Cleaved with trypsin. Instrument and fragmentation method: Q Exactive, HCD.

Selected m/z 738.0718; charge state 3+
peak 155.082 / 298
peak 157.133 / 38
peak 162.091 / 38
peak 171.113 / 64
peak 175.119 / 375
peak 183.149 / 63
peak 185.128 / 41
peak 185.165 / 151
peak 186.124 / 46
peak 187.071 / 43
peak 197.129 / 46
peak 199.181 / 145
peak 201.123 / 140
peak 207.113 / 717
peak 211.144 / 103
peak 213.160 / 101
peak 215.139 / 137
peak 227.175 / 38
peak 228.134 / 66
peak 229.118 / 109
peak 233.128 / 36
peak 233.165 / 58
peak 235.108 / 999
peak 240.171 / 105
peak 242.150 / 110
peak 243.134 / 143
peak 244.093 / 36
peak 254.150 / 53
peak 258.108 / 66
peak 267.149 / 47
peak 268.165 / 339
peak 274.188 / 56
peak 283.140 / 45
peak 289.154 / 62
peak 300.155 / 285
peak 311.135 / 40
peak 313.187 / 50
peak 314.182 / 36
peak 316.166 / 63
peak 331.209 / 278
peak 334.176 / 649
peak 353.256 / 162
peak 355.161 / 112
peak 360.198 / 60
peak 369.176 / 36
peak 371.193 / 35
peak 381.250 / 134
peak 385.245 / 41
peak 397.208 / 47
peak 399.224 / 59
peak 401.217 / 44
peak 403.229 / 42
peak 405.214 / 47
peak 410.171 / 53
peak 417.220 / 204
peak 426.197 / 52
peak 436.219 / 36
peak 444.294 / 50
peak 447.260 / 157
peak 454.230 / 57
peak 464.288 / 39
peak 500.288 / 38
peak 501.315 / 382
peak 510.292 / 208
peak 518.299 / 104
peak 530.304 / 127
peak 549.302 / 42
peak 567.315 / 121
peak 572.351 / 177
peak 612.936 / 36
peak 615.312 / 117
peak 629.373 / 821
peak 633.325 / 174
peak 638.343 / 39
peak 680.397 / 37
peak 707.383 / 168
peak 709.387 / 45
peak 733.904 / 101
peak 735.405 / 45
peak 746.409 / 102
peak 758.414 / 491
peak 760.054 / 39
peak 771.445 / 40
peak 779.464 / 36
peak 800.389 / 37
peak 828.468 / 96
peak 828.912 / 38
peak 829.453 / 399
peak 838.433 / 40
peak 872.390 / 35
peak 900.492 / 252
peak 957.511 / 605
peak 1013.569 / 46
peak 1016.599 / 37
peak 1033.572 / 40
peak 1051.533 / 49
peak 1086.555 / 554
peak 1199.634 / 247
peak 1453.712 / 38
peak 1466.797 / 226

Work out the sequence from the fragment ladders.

The 3+ precursor at m/z 738.0718 corresponds to a neutral mass of 2211.194 Da.

y series | from C-terminus | start H2O + H+ (19.018):
y1 175.119: +156.101 = R
y2 274.188: +99.069 = V
y3 331.209: +57.021 = G
y4 444.294: +113.085 = L/I
y5 501.315: +57.021 = G
y6 572.351: +71.036 = A
y7 629.373: +57.022 = G
y8 758.414: +129.041 = E
y9 829.453: +71.039 = A
y? 957.511: +128.058 = perhaps Q, or A + G (order unknown)
y? 1086.555: +129.044 = E
y? 1199.634: +113.079 = L/I
y? 1466.797: +267.163 = a gap, not read here
Remainder from the last y ion to MH+: 745.40 = a gap, not read here

b series | from N-terminus | start H+ (1.007):
b2 235.108: +234.101 = perhaps A + Y, or F + S, or H + P (order unknown)
b3 334.176: +99.068 = V
b4 447.260: +113.084 = L/I
b5 518.299: +71.039 = A
b6 633.325: +115.026 = D
b7 746.409: +113.084 = L/I
b9 900.492: +154.083 = perhaps G + P (order unknown)
b10 1013.569: +113.077 = L/I

Result: [234.101 Da]VLADL[154.083 Da]LLE[128.058 Da]AEGAGLGVR, incomplete where a mass is shown. L = Leu or Ile.

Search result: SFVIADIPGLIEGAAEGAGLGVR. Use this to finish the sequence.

Gap 234.101 -> SF (234.100)
Gap 154.083 -> PG (154.074)
Gap 128.058 -> GA (128.059)
Whole peptide: calculated 2211.190 Da, measured 2211.194.

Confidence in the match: confident, 99%
Peak assignments:
ion	m/z
b2	235.108
y7	629.373
a2	207.113
b3	334.176
y11	957.511
y12	1086.555
y8	758.414
y9	829.453
y5	501.315
y1	175.119
int. IPG	268.165
int. PG	155.082
int. IAD	300.155
y3	331.209
b9	900.492
y13	1199.634
y16	1466.797
int. PGLIE	510.292
y6	572.351
b6	633.325
b4	447.260
int. VI-CO	185.165
int. LI-CO	199.181
int. IE	243.134
int. DI-CO	201.123
int. IE-CO	215.139
int. IPGL	381.250
int. PGLIEG	567.315
b6-H2O	615.312
int. AGL	242.150
int. DI	229.118
b5	518.299
int. IP	211.144
b7	746.409
y16^2	733.904
int. VI	213.160
int. GLG	228.134
int. EGA	258.108
int. GL	171.113
int. IP-CO	183.149
b3-H2O	316.166
int. VIAD	399.224
y2	274.188
y4	444.294
int. ADIP	397.208
b10	1013.569
int. AD	187.071
int. IA	185.128
int. IA-CO	157.133
b5-H2O	500.288
int. LI	227.175
y3-NH3	314.182
int. IEGA	371.193